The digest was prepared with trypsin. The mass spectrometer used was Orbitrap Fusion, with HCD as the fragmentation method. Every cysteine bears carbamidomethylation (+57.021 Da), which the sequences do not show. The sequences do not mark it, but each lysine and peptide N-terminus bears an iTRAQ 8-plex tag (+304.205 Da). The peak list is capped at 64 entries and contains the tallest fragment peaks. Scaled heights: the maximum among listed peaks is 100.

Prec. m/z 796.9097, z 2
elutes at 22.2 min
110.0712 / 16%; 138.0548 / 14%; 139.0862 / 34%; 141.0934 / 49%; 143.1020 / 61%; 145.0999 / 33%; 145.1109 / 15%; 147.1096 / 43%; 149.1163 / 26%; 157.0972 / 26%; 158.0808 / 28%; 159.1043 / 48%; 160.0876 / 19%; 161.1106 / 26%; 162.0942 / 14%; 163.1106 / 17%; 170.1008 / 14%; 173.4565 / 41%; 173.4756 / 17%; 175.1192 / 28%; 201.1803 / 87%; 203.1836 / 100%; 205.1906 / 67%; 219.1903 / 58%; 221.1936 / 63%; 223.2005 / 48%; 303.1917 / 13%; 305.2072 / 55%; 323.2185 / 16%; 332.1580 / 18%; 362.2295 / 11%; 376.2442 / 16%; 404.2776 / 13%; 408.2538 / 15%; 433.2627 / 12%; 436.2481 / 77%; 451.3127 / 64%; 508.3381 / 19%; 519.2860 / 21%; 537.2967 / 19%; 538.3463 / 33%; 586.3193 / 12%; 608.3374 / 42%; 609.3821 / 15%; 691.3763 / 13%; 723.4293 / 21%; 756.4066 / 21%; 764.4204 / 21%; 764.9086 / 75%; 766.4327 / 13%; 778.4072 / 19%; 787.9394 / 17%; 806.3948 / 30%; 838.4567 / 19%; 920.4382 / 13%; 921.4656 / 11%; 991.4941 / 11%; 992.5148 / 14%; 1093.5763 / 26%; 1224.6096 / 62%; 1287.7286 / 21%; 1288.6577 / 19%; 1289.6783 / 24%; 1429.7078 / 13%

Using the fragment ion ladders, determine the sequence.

In neutral form, the 2+ precursor at m/z 796.9097 has a mass of 1591.805 Da.

The y-ion series, read from the C-terminus, with a start of 19.018 (water plus a proton):
y1 451.3127: +432.2949 = K(+304.21)
y2 538.3463: +87.0336 = S
y3 609.3821: +71.0358 = A
y4 723.4293: +114.0472 = N
y5 838.4567: +115.0274 = D
Gap between the last y ion and the whole peptide (MH+): 754.36 = a gap (residues unknown)

b ladder (N-terminus first), start = proton (1.007):
b1 436.2481: +435.2408 = M with the terminal +304.21
b2 537.2967: +101.0486 = T
b3 608.3374: +71.0407 = A

Given the precursor mass, the b ion at 608.3374 and the y ion at 838.4567 break bonds that are 147.03 apart: M(+15.99)

We match the spectrum to MTAM[Oxidation]DNASK, calculated mass 1591.816 Da.

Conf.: very high
Marked peaks: b1 436.2481, precursor-CH4SO++ 764.9086, y1 451.3127, b3 608.3374, y2 538.3463, b5-CH4SO 806.3948, y8-CH4SO 1093.5763, y4 723.4293, b2-H2O 519.2860, b2 537.2967, y5 838.4567, a1 408.2538, y3 609.3821, b6-CH4SO 920.4382